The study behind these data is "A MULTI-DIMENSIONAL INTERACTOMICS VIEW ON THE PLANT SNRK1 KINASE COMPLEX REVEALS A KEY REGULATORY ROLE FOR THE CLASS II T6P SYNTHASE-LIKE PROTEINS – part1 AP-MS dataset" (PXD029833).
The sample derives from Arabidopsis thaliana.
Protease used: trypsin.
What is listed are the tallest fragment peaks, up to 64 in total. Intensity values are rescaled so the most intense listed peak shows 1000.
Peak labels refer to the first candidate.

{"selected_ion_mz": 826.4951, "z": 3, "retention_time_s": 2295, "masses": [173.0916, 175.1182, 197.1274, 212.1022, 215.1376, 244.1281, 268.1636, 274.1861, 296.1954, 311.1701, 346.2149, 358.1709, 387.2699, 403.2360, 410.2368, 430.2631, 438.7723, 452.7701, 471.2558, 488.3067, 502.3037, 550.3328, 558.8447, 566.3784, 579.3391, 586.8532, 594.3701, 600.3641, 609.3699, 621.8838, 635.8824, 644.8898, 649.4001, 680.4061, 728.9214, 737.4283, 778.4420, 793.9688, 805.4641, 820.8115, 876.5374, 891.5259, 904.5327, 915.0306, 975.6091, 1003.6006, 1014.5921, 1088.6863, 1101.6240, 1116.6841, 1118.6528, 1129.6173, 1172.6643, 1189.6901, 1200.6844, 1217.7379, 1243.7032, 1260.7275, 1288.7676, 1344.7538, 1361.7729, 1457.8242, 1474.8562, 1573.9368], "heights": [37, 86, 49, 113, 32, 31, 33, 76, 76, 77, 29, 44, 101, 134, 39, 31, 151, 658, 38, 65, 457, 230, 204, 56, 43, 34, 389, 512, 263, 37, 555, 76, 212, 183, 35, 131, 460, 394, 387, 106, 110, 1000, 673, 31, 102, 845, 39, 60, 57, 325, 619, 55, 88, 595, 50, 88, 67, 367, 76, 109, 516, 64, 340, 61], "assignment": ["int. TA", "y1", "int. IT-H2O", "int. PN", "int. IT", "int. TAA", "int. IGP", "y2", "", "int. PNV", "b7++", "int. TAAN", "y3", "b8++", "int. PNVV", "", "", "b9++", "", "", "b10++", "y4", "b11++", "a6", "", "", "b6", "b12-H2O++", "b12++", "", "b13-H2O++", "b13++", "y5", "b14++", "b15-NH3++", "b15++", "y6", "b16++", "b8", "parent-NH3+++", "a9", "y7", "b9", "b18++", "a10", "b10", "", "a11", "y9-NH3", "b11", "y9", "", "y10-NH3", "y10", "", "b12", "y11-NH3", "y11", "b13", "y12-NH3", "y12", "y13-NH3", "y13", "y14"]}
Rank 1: RGIGPLPNVVITAANILEVYIVR (near certain)
PTMs: none
Calculated monoisotopic mass: 2476.4530 Da
Mass error: +4.2 ppm
Matched intensity: 95%
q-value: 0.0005
Residues whose order the peaks leave open: R1-L6